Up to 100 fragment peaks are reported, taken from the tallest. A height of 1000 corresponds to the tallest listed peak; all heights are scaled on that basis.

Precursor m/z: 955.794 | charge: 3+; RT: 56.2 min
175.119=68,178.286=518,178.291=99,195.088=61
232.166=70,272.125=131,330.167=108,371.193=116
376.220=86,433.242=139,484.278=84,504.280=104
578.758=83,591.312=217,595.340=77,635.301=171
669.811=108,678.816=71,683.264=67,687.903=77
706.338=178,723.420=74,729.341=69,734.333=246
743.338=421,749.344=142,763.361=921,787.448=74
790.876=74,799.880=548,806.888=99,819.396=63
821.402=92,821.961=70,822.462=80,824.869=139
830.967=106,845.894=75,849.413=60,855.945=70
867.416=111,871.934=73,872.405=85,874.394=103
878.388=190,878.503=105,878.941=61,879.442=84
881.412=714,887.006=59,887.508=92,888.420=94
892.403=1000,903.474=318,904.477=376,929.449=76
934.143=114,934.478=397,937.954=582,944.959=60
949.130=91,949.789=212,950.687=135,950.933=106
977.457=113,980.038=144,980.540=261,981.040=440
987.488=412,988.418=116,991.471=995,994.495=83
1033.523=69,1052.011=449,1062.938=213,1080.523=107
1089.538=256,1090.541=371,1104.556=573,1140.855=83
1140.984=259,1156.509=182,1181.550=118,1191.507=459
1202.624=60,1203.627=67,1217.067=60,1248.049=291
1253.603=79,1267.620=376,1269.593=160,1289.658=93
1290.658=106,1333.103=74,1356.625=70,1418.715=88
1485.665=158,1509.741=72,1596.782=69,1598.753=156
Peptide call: unassigned
Precursor neutral mass: 2864.360 Da

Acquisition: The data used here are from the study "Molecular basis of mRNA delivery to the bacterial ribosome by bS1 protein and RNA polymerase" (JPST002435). Material from Escherichia coli was analysed. Sample details: fraction: peptide SEC fraction 7. Protease for the digest: trypsin. Peptides were fragmented with HCD and the spectra were recorded on Orbitrap Fusion Lumos.